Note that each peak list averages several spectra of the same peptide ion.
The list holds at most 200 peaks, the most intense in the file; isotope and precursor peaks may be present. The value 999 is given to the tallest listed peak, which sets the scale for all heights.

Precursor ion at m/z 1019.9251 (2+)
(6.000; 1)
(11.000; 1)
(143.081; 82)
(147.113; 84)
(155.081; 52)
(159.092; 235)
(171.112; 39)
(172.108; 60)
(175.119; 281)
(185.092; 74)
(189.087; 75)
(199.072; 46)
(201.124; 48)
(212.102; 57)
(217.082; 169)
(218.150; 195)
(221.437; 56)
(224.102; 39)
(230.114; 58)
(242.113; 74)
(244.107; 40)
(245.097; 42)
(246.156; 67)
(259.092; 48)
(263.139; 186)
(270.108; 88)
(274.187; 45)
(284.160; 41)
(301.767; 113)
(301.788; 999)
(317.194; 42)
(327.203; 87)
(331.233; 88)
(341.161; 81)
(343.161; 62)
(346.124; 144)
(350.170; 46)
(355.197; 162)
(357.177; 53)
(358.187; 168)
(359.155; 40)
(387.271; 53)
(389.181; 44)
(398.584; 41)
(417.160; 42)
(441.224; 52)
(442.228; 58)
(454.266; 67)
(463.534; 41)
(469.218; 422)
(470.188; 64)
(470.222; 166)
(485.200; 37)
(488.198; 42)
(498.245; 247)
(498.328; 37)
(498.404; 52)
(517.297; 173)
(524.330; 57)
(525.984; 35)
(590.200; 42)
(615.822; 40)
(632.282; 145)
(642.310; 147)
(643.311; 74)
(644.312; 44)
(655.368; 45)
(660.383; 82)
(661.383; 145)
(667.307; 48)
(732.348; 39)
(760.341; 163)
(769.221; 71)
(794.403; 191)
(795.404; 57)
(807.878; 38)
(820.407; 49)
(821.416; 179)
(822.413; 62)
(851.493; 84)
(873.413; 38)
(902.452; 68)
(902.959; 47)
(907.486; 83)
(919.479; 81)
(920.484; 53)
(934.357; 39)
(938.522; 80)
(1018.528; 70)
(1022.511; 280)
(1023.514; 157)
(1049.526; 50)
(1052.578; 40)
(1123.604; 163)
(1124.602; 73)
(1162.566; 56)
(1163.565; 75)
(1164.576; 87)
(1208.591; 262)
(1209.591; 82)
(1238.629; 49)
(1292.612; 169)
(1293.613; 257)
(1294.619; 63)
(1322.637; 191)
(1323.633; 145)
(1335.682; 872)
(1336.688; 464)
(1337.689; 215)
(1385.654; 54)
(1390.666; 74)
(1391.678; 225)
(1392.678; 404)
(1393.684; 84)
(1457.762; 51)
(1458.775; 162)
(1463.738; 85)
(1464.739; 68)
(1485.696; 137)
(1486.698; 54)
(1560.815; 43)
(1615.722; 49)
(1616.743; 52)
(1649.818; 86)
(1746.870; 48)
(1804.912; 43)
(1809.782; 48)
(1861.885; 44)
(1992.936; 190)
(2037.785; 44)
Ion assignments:
* 147.11 = y1 +K
* 218.15 = y2 +A
* 331.23 = y3 +I
* 517.30 = y5 +GE
* 794.40 = y7 +NY
* 907.49 = y8 +L
* 1022.51 = y9 +D
* 1208.59 = y10 +W
* 1322.64 = y11 +N
* 143.08 = b2 +AA
* 230.11 = b3 +S
* 201.12 = y2-17
* 212.10 = b3-18
* 159.09 = imm(W)
* 795.40 = y7 isotope
* 1023.51 = y9 isotope
* 1209.59 = y10 isotope
* 1323.63 = y11 isotope
Putative peptide: AASDEY(ph)NWDLNYGEIAK [uncertain]; alternatively AAS(ph)DEYNWDLNYGEIAK [uncertain]

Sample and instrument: Sample species: Escherichia coli. Peptides were fragmented with HCD.